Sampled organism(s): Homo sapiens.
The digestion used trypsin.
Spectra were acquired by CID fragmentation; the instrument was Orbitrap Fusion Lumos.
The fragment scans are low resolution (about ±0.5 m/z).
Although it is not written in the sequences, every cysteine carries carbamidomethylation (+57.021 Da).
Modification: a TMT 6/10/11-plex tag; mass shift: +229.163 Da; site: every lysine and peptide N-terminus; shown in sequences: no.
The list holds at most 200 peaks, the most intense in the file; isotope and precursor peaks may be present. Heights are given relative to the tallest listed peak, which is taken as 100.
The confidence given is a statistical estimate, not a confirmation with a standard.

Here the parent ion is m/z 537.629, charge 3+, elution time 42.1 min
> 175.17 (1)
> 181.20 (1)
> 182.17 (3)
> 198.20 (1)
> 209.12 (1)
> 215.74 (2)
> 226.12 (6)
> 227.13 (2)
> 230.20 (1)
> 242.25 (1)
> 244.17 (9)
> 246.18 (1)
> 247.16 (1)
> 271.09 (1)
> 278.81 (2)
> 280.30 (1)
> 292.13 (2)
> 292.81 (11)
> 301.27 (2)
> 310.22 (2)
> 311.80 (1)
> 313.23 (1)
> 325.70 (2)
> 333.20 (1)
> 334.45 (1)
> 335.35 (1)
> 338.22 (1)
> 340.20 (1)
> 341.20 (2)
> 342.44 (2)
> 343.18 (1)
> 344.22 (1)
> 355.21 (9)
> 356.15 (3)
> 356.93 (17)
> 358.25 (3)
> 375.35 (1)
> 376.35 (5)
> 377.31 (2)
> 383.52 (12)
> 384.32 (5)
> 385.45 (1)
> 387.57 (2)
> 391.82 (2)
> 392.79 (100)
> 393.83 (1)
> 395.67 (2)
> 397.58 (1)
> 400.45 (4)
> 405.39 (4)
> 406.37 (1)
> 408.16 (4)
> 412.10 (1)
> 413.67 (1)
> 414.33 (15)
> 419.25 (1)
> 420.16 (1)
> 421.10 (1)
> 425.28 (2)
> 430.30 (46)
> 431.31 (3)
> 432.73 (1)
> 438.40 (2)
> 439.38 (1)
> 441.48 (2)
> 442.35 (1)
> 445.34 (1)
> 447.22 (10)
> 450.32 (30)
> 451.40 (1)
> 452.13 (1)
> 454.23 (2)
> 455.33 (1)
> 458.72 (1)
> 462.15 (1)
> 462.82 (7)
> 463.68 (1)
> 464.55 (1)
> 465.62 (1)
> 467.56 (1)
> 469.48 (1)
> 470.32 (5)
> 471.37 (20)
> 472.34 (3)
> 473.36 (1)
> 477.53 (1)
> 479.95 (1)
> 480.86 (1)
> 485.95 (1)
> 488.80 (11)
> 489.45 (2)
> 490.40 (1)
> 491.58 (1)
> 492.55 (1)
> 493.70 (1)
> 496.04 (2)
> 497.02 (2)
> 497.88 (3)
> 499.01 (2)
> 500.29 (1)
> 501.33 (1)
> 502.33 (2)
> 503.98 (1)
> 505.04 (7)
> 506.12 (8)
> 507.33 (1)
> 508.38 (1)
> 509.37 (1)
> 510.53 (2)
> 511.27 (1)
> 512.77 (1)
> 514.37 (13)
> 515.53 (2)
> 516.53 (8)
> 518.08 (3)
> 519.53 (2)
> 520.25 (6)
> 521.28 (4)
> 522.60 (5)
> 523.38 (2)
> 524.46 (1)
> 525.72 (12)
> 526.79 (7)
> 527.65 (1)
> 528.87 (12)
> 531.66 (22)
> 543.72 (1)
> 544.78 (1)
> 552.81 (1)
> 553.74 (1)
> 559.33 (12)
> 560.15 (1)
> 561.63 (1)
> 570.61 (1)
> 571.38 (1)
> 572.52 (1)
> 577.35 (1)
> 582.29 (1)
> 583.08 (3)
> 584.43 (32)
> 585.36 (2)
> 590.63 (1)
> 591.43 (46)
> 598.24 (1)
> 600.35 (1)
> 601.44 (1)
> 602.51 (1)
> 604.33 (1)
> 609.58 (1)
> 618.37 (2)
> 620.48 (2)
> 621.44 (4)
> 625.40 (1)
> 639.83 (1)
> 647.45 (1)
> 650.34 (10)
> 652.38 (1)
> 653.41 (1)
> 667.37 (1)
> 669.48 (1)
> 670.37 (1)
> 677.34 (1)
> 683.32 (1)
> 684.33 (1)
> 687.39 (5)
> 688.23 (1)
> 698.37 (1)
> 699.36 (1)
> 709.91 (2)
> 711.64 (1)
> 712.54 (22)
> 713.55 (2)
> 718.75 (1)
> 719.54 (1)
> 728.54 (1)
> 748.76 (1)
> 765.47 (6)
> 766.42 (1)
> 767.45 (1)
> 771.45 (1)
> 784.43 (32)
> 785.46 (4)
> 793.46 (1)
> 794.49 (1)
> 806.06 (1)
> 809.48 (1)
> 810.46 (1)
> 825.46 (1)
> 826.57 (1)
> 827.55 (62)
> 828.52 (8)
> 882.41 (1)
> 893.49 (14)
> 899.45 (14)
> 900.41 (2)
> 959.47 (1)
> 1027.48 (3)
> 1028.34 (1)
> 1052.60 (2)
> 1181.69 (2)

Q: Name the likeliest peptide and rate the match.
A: QLLQDPQEPSAR [secure]

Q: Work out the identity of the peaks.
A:
* 430.30 = y4+
* 215.74 = y4++
* 559.33 = y5+
* 687.39 = y6+
* 784.43 = y7+
* 392.79 = y7++
* 899.45 = y8+
* 450.32 = y8++
* 1027.48 = y9+
* 514.37 = y9++
* 358.25 = b1+
* 471.37 = b2+
* 584.43 = b3+
* 292.81 = b3++
* 712.54 = b4+
* 356.93 = b4++
* 827.55 = b5+
* 414.33 = b5++
* 462.82 = b6++
* 1181.69 = b8+
* 591.43 = b8++
* 531.66 = precursor-H2O+++
* 431.31 = y4+ isotope
* 472.34 = b2+ isotope
* 560.15 = y5+ isotope
* 585.36 = b3+ isotope
* 688.23 = y6+ isotope
* 713.55 = b4+ isotope
* 785.46 = y7+ isotope
* 828.52 = b5+ isotope
* 900.41 = y8+ isotope
* 1028.34 = y9+ isotope